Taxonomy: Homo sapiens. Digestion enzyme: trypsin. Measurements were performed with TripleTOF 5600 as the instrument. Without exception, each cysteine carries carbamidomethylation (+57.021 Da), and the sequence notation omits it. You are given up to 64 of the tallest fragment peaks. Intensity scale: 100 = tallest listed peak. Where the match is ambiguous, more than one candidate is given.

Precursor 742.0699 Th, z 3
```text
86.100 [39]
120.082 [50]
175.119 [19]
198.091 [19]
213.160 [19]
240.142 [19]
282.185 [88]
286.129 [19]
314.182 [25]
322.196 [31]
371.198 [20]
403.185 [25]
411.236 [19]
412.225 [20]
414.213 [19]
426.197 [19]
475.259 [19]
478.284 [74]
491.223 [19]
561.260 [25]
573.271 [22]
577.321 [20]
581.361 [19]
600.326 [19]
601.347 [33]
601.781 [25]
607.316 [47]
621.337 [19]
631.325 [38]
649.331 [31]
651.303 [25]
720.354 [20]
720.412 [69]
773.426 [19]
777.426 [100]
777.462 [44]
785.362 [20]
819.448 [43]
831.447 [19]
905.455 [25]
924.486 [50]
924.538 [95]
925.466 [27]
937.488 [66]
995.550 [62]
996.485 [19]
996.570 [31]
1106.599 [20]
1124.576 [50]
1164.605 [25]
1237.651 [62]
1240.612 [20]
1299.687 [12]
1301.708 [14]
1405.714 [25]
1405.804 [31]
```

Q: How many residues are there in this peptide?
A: Length: 21 residues.

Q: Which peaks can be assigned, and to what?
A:
175.12	y1 +R
478.28	y4 +GVF
607.32	y5 +E
720.41	y6 +L
777.43	y7 +G
924.49	y8 +F
995.55	y9 +A
1124.58	y10 +E
1237.65	y11 +L
720.35	b7
403.19	int. SDSL
120.08	imm(F)

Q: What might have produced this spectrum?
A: AVFSDSLVPALEAFGLEGVFR
Probability: 99%